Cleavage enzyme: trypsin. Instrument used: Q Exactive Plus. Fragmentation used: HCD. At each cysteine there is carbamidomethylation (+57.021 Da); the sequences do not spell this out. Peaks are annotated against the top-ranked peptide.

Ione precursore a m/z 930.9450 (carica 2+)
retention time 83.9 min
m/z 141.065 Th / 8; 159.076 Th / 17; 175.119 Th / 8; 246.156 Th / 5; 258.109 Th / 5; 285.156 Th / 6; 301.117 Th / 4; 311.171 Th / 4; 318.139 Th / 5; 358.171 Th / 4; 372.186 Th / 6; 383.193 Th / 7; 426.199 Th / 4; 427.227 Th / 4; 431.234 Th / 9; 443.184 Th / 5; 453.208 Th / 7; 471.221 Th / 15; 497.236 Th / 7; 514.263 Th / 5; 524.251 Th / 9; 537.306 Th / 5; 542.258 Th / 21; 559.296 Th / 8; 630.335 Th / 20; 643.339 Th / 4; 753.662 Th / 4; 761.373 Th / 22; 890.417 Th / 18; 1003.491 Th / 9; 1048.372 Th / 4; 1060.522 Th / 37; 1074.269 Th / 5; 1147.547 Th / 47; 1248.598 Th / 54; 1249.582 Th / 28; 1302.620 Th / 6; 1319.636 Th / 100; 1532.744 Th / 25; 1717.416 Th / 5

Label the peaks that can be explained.
  1319.636 y13
  1248.598 y12
  1147.547 y11
  1060.522 y10
  1532.744 y16
  761.373 y7
  542.258 b7
  630.335 y6
  890.417 y8
  1003.491 y9
  524.251 b7-H2O
  431.234 y4
  559.296 y5
  175.119 y1
  1302.620 b15
  285.156 internal-AGGV
  246.156 y2
  514.263 a7
  443.184 b6
  258.109 b3

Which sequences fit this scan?
AAN[Deamidated]AGGVATSGLEMAQNAAR 95%

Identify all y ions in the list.
y1, y2, y4, y5, y6, y7, y8, y9, y10, y11, y12, y13 and y16.

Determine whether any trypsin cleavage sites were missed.
There are none.

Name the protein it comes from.
NADP-specific glutamate dehydrogenase (gdhA, P00370, Escherichia coli), residues 371 to 390.

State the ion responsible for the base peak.
The identity of the m/z 1319.636 peak is y13: the last 13 residues (ATSGLEMAQNAAR), charge 1+.